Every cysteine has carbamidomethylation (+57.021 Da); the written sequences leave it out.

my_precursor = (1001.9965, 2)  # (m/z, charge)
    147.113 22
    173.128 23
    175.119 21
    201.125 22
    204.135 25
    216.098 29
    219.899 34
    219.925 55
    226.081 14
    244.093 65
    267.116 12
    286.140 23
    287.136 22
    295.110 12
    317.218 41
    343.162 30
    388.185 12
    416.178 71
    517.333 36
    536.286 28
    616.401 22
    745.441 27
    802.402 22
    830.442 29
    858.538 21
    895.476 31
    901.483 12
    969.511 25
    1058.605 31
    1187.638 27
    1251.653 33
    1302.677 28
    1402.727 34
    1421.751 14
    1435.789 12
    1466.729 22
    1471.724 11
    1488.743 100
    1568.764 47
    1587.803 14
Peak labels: 1488.743 y14, 416.178 b4, 244.093 NE internal, 317.218 y3, 517.333 y5, 1058.605 y10, 343.162 NEV internal, 216.098 TN internal, 1302.677 y12, 745.441 y7, 1187.638 y11, 204.135 y2, 286.140 EVG internal, 173.128 VT-CO internal, 147.113 y1, 287.136 b3, 616.401 y6, 201.125 VT internal, 858.538 y8, 226.081 NE-H2O internal, 1587.803 y15, 388.185 a4, 1471.724 y14-NH3
Top candidate: ATNEVGEDEAELEVTVLGK [near certain]
Molecular formula: C84H139N21O35
Calculated monoisotopic mass: 2001.9742 Da
Share of listed intensity explained: 62%
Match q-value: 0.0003
Neutral mass: 2001.978 Da
Order not fixed by the main ion series: A1-N3, G6-E7, A10-E11, T15-V16

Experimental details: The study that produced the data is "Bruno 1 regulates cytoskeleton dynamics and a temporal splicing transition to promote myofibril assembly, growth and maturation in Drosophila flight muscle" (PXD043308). The sample was sourced from Drosophila melanogaster. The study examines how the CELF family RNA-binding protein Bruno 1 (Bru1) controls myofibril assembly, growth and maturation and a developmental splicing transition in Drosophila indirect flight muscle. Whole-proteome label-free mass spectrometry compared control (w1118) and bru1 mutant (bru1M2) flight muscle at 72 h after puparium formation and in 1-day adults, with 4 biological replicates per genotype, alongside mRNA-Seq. Sample details: material: flight muscle. Protein cleavage by trypsin. The instrument in this experiment was Q Exactive HF; ions were fragmented by HCD.